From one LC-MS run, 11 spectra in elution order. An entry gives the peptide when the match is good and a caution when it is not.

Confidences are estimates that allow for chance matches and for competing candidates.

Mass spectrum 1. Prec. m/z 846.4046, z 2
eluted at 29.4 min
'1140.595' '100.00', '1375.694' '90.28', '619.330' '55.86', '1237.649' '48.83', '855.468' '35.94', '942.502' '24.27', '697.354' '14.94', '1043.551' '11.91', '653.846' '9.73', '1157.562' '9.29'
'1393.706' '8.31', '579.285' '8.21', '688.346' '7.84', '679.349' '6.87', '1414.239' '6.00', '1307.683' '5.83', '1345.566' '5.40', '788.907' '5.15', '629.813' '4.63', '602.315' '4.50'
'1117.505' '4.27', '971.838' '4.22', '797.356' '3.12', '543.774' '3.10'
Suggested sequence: TVSS[Phospho]PPTSPRPGSAATV [0.90] or TVS[Phospho]SPPTSPRPGSAATV [0.05]
The site of the modification is ambiguous.
Modifications: phosphorylation on S4
Explained intensity: 86%
Protein's organism: Homo sapiens
Neutral mass: 1690.795 Da
Peptide ends: one end was not made by the enzyme
What each peak is (first sequence): y7 (602.315) | y13++ (619.330) | y14-H3PO4++ (653.846) | b15-H3PO4++ (688.346) | y15-H3PO4++ (697.354) | y9 (855.468) | y10 (942.502) | y11 (1043.551) | y12 (1140.595) | y13 (1237.649) | b15-H3PO4 (1375.694) | y15-H3PO4 (1393.706)

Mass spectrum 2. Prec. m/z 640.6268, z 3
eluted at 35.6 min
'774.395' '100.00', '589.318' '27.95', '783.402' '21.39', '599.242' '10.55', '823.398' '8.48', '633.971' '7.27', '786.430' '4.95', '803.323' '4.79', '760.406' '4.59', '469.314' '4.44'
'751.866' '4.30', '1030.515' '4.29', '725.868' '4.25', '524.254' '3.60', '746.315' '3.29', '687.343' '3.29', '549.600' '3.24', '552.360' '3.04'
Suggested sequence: KGGLLTSEEDSGFSTS[Phospho]PK [0.70] or KGGLLTSEEDSGFS[Phospho]TSPK [0.10] or KGGLLTSEEDSGFST[Phospho]SPK [0.10]
The site of the modification is ambiguous.
Protein's organism: Homo sapiens
Neutral mass: 1918.859 Da
What each peak is (first sequence): b5 (469.314) | b6-H2O (552.360) | y5 (599.242) | y6 (746.315) | b8 (786.430) | y7 (803.323) | b10 (1030.515)

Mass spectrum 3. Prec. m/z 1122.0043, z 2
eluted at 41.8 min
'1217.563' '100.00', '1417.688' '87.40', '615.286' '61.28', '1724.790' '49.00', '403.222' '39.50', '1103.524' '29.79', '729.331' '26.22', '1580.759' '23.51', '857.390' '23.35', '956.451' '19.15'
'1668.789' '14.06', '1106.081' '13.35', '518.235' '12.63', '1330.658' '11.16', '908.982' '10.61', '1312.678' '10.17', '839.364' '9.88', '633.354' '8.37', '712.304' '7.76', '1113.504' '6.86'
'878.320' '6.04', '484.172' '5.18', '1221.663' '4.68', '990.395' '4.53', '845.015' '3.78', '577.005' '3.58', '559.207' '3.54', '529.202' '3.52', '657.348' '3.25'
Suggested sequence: QDSSTGSYSINFVQNPNNN[Deamidated]R [0.40] or QDSSTGSYSINFVQNPN[Deamidated]NNR [0.30] or QDSSTGSYSINFVQNPNN[Deamidated]NR [0.30]
The site of the modification is ambiguous.
Protein's organism: Homo sapiens
Neutral mass: 2241.994 Da
What each peak is (first sequence): y4 (518.235) | b6-NH3 (559.207) | y5 (615.286) | y6-NH3 (712.304) | y6 (729.331) | y7 (857.390) | y8 (956.451) | y9 (1103.524) | prec-NH3++ (1113.504) | y10 (1217.563) | y11 (1330.658) | y12 (1417.688) | y13 (1580.759) | y15 (1724.790)

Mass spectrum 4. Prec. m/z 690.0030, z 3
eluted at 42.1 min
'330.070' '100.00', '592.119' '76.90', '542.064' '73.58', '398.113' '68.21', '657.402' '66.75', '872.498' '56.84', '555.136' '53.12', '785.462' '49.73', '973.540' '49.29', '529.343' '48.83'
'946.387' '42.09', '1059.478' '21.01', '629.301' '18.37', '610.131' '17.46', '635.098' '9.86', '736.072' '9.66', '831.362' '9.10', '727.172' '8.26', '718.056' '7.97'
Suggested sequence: VLTSS[Phospho]PEATETSQQLQLR [0.55] or VLTS[Phospho]SPEATETSQQLQLR [0.15] or VLTSSPEAT[Phospho]ETSQQLQLR [0.15] or VLT[Phospho]SSPEATETSQQLQLR [0.05]
The site of the modification is ambiguous.
Protein's organism: Homo sapiens
Neutral mass: 2066.987 Da
What each peak is (first sequence): y4 (529.343) | y5 (657.402) | y6 (785.462) | y7 (872.498) | y8 (973.540)

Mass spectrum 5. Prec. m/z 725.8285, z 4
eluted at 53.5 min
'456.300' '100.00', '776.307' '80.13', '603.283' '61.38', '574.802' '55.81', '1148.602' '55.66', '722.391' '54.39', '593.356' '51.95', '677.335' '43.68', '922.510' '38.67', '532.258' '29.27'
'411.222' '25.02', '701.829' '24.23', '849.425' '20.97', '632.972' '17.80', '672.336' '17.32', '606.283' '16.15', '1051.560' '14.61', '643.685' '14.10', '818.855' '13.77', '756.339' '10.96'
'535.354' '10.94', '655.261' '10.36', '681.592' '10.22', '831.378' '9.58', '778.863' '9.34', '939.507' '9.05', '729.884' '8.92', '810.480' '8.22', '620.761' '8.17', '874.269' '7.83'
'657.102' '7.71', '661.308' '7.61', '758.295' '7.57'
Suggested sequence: RGS[Phospho]QPST[Phospho]PRLS[Phospho]PTFPESIEHPLAR [0.45] or RGSQPS[Phospho]T[Phospho]PRLS[Phospho]PTFPESIEHPLAR [0.25] or RGS[Phospho]QPS[Phospho]TPRLS[Phospho]PTFPESIEHPLAR [0.10]
The site of the modification is ambiguous.
Neutral mass: 2899.285 Da
What each peak is (first sequence): y4 (456.300) | y10++ (574.802) | y5 (593.356) | b10++ (620.761) | y6 (722.391) | b7-H3PO4 (776.307) | b7 (874.269) | y8 (922.510) | y9 (1051.560) | y10 (1148.602)

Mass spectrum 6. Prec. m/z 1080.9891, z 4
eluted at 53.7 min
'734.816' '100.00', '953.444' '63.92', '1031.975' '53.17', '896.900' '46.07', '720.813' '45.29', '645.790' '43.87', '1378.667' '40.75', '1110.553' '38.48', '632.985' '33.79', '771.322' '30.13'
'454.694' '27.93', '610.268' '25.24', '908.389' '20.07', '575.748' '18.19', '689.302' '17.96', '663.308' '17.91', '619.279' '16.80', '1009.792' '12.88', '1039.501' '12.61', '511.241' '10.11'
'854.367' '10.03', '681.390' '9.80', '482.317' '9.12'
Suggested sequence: DREGPTDHLESAC[Carbamidomethyl]PLNLPLQNNHTAADM[Oxidation]YLS[Phospho]PVRS[Phospho]PK selected as M+1 [0.35] or DREGPTDHLESAC[Carbamidomethyl]PLNLPLQNNHT[Phospho]AADM[Oxidation]YLSPVRS[Phospho]PK selected as M+1 [0.10] or DREGPTDHLESAC[Carbamidomethyl]PLNLPLQNNHT[Phospho]AADM[Oxidation]YLS[Phospho]PVRSPK selected as M+1 [0.05] or DREGPTDHLESAC[Carbamidomethyl]PLNLPLQNNHTAADM[Oxidation]Y[Phospho]LSPVRS[Phospho]PK selected as M+1 [0.05]
The site of the modification is ambiguous.
Neutral mass: 4319.927 Da (M+1 peak)
What each peak is (first sequence): b8++ (454.694) | b9++ (511.241) | b11-H2O++ (610.268) | b11++ (619.279) | b12-H2O++ (645.790) | b13++ (734.816) | b7 (771.322) | b16++ (896.900) | b8 (908.389) | b17++ (953.444)

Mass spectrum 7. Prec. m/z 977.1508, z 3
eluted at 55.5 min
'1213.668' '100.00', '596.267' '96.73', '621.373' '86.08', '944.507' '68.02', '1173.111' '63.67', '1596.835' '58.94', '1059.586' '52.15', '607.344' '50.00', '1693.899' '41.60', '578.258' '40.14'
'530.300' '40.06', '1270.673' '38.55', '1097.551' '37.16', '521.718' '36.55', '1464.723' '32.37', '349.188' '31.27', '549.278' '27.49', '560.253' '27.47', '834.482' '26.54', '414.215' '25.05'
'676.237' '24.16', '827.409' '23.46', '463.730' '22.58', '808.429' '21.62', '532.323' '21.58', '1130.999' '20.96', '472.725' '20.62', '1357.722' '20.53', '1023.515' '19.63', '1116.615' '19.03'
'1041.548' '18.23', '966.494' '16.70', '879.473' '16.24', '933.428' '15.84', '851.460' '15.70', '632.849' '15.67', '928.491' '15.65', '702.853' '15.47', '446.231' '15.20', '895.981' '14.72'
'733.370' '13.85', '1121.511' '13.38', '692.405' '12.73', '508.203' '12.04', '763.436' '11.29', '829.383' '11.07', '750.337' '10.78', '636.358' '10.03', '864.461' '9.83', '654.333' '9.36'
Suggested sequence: EAAS[Phospho]PGTPGPPPPPPAASGPGPGAAAAPHLLAA [0.75] or EAASPGT[Phospho]PGPPPPPPAASGPGPGAAAAPHLLAA [0.15]
The site of the modification is ambiguous.
Protein's organism: Homo sapiens
Neutral mass: 2928.431 Da
What each peak is (first sequence): internal-PGPP (349.188) | y12++ (530.300) | internal-PHLLA (532.323) | b7-H3PO4 (596.267) | y14++ (607.344) | y6 (621.373) | b7-H2O (676.237) | y7 (692.405) | b9-H3PO4 (750.337) | y8 (763.436) | y9 (834.482) | y21++ (895.981) | y22++ (944.507) | y24++ (1041.548) | y12 (1059.586) | y13 (1116.615) | y14 (1213.668) | y15 (1270.673) | y16 (1357.722) | y19 (1596.835) | y20 (1693.899)

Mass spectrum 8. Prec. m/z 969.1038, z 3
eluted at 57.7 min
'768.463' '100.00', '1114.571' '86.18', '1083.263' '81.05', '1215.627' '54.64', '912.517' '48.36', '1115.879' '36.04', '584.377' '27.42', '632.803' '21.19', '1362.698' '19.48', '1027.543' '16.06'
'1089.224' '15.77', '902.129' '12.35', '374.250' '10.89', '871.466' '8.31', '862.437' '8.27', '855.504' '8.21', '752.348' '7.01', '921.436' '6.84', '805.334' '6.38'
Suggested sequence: M[Oxidation]QNNSS[Phospho]PSISPNTSFTSDGSPSPLGGIK selected as M+2 [0.35] or M[Oxidation]QNNSSPSIS[Phospho]PNTSFTSDGSPSPLGGIK selected as M+2 [0.30] or M[Oxidation]QNNS[Phospho]SPSISPNTSFTSDGSPSPLGGIK selected as M+2 [0.10] or M[Oxidation]QNNSSPS[Phospho]ISPNTSFTSDGSPSPLGGIK selected as M+2 [0.10]
The site of the modification is ambiguous.
Protein's organism: Homo sapiens
Neutral mass: 2904.290 Da (M+2 peak)
What each peak is (first sequence): y6 (584.377) | y8 (768.463) | y9 (855.504) | y10 (912.517) | y11 (1027.543) | y12 (1114.571) | y13 (1215.627) | y14 (1362.698)

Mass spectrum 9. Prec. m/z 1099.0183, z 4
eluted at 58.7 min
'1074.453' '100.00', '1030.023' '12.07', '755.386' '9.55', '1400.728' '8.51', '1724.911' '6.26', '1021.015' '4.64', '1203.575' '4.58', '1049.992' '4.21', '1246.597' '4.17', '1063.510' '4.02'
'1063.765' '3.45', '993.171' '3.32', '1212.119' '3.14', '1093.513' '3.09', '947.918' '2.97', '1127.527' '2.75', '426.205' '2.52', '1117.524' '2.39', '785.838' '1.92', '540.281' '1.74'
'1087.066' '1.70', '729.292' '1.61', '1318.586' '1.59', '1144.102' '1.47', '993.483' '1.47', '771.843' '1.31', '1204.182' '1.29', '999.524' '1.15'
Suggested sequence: TGSSLLKEEEEDGQEGS[Phospho]IHNLPLVTSQRPFYDGPMPTPR selected as M+1 [0.45]
Neutral mass: 4392.044 Da (M+1 peak)
What each peak is: y7 (755.386) | y18-H2O++ (1021.015) | y18++ (1030.023) | b11 (1203.575) | y21++ (1212.119) | b12 (1318.586)

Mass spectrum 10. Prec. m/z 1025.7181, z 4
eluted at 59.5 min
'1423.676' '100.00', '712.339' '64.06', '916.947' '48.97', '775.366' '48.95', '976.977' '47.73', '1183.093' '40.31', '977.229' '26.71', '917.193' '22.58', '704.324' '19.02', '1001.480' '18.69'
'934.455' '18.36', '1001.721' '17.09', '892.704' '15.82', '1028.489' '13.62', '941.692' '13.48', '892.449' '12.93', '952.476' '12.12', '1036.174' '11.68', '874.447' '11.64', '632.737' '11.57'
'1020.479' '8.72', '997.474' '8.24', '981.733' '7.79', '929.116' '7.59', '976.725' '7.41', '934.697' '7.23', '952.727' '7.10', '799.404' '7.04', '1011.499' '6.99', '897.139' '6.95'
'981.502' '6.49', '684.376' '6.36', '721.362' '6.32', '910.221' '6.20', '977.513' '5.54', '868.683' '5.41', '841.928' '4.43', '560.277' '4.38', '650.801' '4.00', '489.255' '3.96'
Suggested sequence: AVS[Phospho]PPHLDGPPS[Phospho]PRS[Phospho]PVIGSEVFLPNSNHVASGAGEAGR [0.75]
Neutral mass: 4098.843 Da
What each peak is: y6 (560.277) | b7-H3PO4 (684.376) | y8 (704.324) | y15++ (712.339) | y9 (775.366) | b8-H3PO4 (799.404) | y10 (874.447) | y27+++ (929.116) | y11 (1011.499) | y21++ (1028.489) | y24++ (1183.093) | y15 (1423.676)

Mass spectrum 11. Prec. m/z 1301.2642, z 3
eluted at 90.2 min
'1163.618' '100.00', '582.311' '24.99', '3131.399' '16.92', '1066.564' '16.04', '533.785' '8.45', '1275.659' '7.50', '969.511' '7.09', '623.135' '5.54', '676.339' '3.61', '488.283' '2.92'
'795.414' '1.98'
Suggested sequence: SVNEDDNPPS[Phospho]PIGGDM[Oxidation]MDSLISQLQPPPQQQPFPK selected as M+2 [0.25] or SVNEDDNPPSPIGGDM[Oxidation]MDSLIS[Phospho]QLQPPPQQQPFPK selected as M+2 [0.15] or SVNEDDNPPSPIGGDM[Oxidation]MDS[Phospho]LISQLQPPPQQQPFPK selected as M+2 [0.05] or S[Phospho]VNEDDNPPSPIGGDMM[Oxidation]DSLISQLQPPPQQQPFPK selected as M+2 [0.05]
The site of the modification is ambiguous.
Neutral mass: 3900.771 Da (M+2 peak)
What each peak is (first sequence): y4 (488.283) | y9++ (533.785) | y10++ (582.311) | internal-PPPQQQ (676.339) | y8 (969.511) | y9 (1066.564) | y10 (1163.618)

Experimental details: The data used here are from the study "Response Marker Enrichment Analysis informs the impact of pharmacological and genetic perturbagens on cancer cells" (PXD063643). Organism(s): Homo sapiens. Sample details: strain: HL-60; material: acute myeloid leukaemia cell line cells; health: acute myeloid leukaemia; treatment: cytarabine; dose: 2 µM; time: 2 h; extract: phosphopeptide enrichment (TiO2). Digestion: trypsin. Measured on Q Exactive.